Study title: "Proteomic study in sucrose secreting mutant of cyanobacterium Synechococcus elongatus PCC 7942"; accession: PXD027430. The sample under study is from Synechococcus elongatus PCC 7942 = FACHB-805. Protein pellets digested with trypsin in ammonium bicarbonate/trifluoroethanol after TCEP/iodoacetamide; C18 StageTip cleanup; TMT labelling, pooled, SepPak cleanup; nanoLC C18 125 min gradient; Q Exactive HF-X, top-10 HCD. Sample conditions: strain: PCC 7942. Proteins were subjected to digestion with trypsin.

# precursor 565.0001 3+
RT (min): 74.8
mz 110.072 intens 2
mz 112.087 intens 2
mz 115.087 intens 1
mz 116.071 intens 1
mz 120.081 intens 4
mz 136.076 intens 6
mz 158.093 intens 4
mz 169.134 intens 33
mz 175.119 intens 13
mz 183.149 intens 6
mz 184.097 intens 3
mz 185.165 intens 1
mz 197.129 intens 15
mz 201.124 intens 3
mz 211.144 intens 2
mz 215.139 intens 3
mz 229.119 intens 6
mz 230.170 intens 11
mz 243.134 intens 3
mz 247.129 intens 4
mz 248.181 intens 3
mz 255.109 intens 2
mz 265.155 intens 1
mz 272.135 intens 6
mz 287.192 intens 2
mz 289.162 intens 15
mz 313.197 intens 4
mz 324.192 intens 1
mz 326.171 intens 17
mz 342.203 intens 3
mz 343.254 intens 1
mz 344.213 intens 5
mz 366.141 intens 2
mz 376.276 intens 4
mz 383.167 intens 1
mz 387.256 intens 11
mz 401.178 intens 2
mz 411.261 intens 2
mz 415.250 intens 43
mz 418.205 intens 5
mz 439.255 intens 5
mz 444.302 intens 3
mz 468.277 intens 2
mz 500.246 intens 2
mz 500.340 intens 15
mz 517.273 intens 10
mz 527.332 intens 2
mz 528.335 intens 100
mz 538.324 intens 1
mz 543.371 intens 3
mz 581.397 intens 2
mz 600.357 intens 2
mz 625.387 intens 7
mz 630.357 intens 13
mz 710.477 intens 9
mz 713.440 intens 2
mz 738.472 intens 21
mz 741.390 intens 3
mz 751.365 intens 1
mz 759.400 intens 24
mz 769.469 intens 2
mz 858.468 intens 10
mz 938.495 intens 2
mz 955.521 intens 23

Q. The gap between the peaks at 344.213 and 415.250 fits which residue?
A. For a gap of 71.037, the match is alanine (A), with residue mass 71.037.

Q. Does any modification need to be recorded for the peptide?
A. Yes. Reportable: a TMT 6/10/11-plex tag on the N-terminus.

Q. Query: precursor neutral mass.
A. With 1.00728 as the proton mass, (m/z − 1.00728) × 3 = 1691.978 Da.

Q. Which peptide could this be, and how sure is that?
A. {"(tmt)-GGALPLPVEIVENR": "secure"}

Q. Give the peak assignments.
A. b4 at 528.335, b3 at 415.250, PV-CO internal at 169.134, y6 at 759.400, y8 at 955.521, b6 at 738.472, PVE internal at 326.171, y2 at 289.162, PV internal at 197.129, a4 at 500.340, y1 at 175.119, y5 at 630.357, a3 at 387.256, tag ion at 230.170, y7 at 858.468, y4 at 517.273, a6 at 710.477, b5 at 625.387, y2-NH3 at 272.135, LP-CO internal at 183.149, VE internal at 229.119, y3 at 418.205, b2 at 344.213, LPVE internal at 439.255, y1-NH3 at 158.093, y6-H2O at 741.390, EI-CO internal at 215.139, VE-CO internal at 201.124, EI internal at 243.134, VEI internal at 342.203, Imm-R-NH3 at 112.087, y3-NH3 at 401.178, LP internal at 211.144, y8-NH3 at 938.495, y4-NH3 at 500.246, b1 at 287.192, PVEIV internal at 538.324, VEI-H2O internal at 324.192

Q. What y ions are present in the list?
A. y1, y2, y3, y4, y5, y6, y7 and y8.

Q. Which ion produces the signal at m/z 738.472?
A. m/z 738.472 is assigned as b6, that is, the first 6 residues (GGALPL), charge 1+.

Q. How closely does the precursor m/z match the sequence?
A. Computed m/z 564.9997, giving +0.7 ppm error.